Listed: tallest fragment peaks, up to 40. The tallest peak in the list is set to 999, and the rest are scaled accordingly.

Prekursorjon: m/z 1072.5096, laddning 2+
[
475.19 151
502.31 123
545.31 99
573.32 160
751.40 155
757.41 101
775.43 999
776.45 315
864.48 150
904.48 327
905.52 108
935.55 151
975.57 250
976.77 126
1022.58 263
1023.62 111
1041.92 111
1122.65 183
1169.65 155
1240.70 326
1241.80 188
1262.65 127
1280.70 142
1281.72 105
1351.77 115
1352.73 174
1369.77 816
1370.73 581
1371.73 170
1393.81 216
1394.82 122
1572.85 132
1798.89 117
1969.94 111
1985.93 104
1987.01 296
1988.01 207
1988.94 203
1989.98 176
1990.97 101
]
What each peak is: 475.19 (y4), 751.40 (y6), 864.48 (y7), 935.55 (y8), 1022.58 (y9), 1169.65 (y10), 1240.70 (y11), 1369.77 (y12), 502.31 (b4), 573.32 (b5), 775.43 (b7), 904.48 (b8), 975.57 (b9), 1122.65 (b10), 1280.70 (b12), 1393.81 (b13), 1798.89 (b16), 1969.94 (b18), 1351.77 (y12-H2O), 1352.73 (y12-NH3), 757.41 (b7-H2O), 1262.65 (b12-H2O), 545.31 (a5), 776.45 (b7 13C), 905.52 (b8 13C), 976.77 (b9 13C), 1023.62 (y9 13C), 1241.80 (y11 13C), 1281.72 (b12 13C), 1370.73 (y12 13C), 1394.82 (b13 13C)
Proposed peptide: (tmt)-GTGGASDEAFSALFEENGR 99%
Mods: a TMT 6/10/11-plex tag on the N-terminus | Chemical formula: C88[13C]4H139N24[15N]O34 | Error: +1.2 ppm | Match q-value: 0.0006 | Organism: Pelagomonas calceolata | Stretches of unproven order: G1-G4, S6-D7, F14-E15, N17-G18

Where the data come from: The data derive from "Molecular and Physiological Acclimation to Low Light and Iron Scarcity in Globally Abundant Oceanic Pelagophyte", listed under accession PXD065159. Organism of origin: Pelagomonas calceolata. Recorded for this sample: strain: CCMP1756; material: cells; medium: Aquil synthetic seawater; mixed conditions: iron replete, deplete and resupply at high and low light, day and night, plus pooled reference; fraction: 4. Proteins were subjected to digestion with trypsin. Precursors were fragmented using CID; instrument: LTQ Orbitrap Velos. Fragment tolerance: 0.5 m/z.